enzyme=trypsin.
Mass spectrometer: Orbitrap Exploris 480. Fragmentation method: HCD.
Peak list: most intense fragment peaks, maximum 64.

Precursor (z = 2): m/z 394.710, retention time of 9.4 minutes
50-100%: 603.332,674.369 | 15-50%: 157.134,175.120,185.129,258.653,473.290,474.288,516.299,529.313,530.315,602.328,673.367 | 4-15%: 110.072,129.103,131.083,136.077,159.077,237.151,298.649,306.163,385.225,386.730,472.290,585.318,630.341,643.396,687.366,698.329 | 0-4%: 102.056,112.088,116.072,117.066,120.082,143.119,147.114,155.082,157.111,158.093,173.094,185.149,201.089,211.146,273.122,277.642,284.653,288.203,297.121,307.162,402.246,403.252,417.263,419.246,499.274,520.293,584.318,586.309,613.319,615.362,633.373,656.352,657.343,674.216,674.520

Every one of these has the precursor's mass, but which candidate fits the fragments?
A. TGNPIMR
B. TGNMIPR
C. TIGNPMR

Choice A, TGNPIMR.

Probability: 99%
Peak labels: y1 175.120, y2 306.163, y3 419.246, y4 516.299, y4++ 258.653, y5 630.341, y6 687.366, b2 159.077, b3 273.122, y1-H2O 157.111, y1-NH3 158.093, y4-NH3 499.274, y5-NH3 613.319, y5-NH3++ 307.162, a2 131.083, imm. R-NH3 112.088